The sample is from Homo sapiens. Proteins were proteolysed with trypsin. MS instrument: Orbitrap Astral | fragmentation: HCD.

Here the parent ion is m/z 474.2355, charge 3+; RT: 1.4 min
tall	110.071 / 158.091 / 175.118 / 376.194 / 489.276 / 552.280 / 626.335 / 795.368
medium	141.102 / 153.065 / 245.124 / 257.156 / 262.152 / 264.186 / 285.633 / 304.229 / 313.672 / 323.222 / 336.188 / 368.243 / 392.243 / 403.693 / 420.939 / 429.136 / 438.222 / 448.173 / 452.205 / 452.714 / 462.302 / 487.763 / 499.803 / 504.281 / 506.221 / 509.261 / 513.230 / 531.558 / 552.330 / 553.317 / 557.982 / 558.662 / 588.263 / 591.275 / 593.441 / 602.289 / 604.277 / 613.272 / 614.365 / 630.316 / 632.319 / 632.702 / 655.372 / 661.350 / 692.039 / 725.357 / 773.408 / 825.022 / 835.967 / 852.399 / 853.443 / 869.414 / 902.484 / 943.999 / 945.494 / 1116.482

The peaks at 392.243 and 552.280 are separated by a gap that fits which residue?
Taking the difference yields 160.037, in agreement with cysteine (C) with carbamidomethylation, residue mass 160.031.

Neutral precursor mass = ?
First m/z − 1.00728, then × 3: 1419.685 Da.

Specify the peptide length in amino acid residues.
9 residues long.

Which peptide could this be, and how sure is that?
* [TMTpro]-SC[Carbamidomethyl]QDHLNSR (confidence 99%)

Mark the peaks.
110.07 (immonium H) | 158.09 (y1-NH3+) | 175.12 (y1+) | 245.12 (y2-NH3+) | 262.15 (y2+) | 313.67 (y5++) | 376.19 (y3+) | 392.24 (b1+) | 489.28 (y4+) | 506.22 (y8-H2O++) | 552.28 (b2+) | 626.34 (y5+) | 795.37 (b4+) | 852.40 (y7-NH3+) | 869.41 (y7+)

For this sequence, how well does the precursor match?
The theoretical value, m/z 474.2356, yields a relative error of -0.2 ppm.

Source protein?
Spectrin beta chain, non-erythrocytic 4 (SPTBN4, Q9H254), residues 960 to 968.

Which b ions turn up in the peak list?
b1, b2 and b4.